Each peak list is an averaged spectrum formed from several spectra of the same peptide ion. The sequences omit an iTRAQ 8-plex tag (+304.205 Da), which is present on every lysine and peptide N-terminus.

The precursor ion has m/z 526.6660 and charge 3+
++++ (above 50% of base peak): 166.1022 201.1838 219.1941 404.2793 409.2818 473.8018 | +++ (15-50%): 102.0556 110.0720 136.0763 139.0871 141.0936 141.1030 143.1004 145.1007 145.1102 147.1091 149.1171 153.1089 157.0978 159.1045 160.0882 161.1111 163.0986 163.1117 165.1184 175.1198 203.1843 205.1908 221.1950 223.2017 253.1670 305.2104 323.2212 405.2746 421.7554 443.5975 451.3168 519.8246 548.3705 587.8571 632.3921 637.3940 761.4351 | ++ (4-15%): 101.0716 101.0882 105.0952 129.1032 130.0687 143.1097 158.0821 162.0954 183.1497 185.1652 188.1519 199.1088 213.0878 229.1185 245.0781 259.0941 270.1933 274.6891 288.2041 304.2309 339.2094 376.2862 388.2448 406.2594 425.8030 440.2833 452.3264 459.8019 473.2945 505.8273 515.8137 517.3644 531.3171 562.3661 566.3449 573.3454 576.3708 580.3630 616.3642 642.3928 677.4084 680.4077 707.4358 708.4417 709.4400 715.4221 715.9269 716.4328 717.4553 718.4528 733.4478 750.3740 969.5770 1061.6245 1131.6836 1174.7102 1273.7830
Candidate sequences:
1. VIDELRPK	high, 99%
PTMs: only the fixed ones; Chemical formula: C57[13C]14H124N18[15N]2O19; Explained intensity: 26%; Protein match: ATP-dependent RNA helicase SrmB (srmB, P21507); Protein positions: 375-382; Species: Escherichia coli; Residues the ladder does not order: L5-R6
Peak annotations:
- 451.3168: y1+ +K
- 548.3705: y2+ +P
- 274.6891: y2++
- 409.2818: y4++ +LR
- 473.8018: y5++ +E
- 1061.6245: y6+ +D
- 531.3171: y6++
- 1174.7102: y7+ +I
- 587.8571: y7++
- 404.2793: b1+ +V
- 517.3644: b2+ +I
- 632.3921: b3+ +D
- 761.4351: b4+ +E
- 515.8137: b6++ +LR
- 376.2862: a1+
- 733.4478: a4+
- 102.0556: imm E
- 305.2104: tag ion
- 452.3264: y1+ 13C

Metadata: The sample was sourced from Escherichia coli. Ions fragmented via HCD.